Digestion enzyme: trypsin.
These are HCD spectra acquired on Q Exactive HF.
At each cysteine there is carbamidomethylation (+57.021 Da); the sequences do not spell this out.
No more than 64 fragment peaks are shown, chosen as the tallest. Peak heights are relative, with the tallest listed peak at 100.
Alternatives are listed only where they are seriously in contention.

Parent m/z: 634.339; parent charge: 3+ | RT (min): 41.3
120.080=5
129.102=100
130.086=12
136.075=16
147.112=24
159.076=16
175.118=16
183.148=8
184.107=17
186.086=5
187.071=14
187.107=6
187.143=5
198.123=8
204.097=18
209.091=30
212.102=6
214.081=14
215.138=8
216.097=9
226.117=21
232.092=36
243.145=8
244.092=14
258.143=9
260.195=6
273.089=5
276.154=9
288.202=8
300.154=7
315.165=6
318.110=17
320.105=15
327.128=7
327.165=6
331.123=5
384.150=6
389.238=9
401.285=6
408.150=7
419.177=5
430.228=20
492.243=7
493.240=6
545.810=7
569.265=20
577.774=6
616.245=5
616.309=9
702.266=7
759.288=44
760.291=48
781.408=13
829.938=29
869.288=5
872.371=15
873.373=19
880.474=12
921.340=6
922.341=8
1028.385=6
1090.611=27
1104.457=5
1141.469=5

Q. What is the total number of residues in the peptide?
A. The peptide is 17 residues long.

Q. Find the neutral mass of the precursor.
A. It comes to 1899.995 Da, via (m/z − 1.00728) × 3.

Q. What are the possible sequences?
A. NKPNDGGKPITNYILEK
Probability correct: 99%

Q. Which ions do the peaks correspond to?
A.
mz,ion
129.102,y_1-H2O
130.086,y_1-NH3
136.075,Imm-Y
147.112,y_1
226.117,b_2-NH3
243.145,b_2
258.143,y_2-H2O
276.154,y_2
327.128,PND internal
384.150,PNDG internal
389.238,y_3
492.243,ITNY internal
545.810,y_9++
569.265,b_5
781.408,y_14++
829.938,y_15++
880.474,y_7
1090.611,y_9

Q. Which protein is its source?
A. Titin (Ttn, A2ASS6), residues 18822 to 18838.

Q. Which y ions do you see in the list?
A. y1, y2, y3, y7, y9, y14 and y15.

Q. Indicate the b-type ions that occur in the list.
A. b2 and b5.

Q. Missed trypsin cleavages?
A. Count: 0.